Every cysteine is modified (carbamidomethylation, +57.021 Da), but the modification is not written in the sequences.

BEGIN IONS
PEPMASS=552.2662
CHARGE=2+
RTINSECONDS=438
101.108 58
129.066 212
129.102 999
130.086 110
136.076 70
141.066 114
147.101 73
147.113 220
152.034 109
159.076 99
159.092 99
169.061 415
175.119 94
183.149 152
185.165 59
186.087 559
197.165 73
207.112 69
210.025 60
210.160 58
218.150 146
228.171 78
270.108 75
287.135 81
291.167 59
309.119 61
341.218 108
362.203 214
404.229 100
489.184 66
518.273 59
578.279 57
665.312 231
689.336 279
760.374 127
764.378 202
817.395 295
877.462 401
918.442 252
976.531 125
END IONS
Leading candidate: GQTGAGNNWAK
Conf.: secure, 99%
Formula: C46H70N16O16
Calculated monoisotopic mass: 1102.5156 Da
Intensity explained: 64%
Bond coverage: 8 of 10
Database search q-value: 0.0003
Specificity: one end was not made by the enzyme
Marked peaks:
mz,ion
147.113,y1
218.150,y2
404.229,y3
518.273,y4
689.336,y6
760.374,y7
817.395,y8
918.442,y9
186.087,b2
287.135,b3
129.102,y1-18
130.086,y1-17
169.061,b2-17
270.108,b3-17
129.066,internal GA
141.066,internal TG-18
159.076,internal TG
101.108,imm(K)
159.092,imm(W)

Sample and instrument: organism=Chlamydomonas reinhardtii. The sample: strain: 21gr (CC-1690, mt+); genotype: wild type; material: cilia. The digestion used trypsin. The spectra come from Q Exactive HF, and fragmentation was by HCD.